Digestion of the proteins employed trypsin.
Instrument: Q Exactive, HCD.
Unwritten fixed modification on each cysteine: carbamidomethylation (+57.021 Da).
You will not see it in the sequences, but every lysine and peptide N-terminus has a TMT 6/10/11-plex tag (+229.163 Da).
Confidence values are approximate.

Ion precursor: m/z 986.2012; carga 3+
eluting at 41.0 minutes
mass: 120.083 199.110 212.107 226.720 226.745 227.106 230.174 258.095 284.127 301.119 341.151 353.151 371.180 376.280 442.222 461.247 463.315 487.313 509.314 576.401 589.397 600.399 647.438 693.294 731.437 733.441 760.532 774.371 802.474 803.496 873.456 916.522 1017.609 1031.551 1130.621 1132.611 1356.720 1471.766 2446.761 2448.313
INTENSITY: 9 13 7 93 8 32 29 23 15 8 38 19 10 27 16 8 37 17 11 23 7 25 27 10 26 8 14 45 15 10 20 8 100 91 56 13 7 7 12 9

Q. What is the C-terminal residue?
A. K, lysine.

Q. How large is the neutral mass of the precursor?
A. (m/z − 1.00728) × 3 = 2955.582 Da.

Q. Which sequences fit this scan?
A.
#1 SGLLMANDVPENPEGSVPCIALSK	secure

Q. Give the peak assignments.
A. y1 376.280, y2 463.315, y3 576.401, y4 647.438, y5 760.532, y7 1017.609, y7 2+ 509.314, b3 487.313, b4 600.399, b5 731.437, b6 802.474, b7 916.522, b8 1031.551, b9 1130.621, b11 1356.720, internal PE-CO 199.110, internal NP 212.107, internal PE 227.106, internal PC 258.095, internal PEG 284.127, internal AND 301.119, internal PEN 341.151, internal PCI 371.180, internal PCIA 442.222, whole tag 230.174

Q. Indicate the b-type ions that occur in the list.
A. b3, b4, b5, b6, b7, b8, b9 and b11.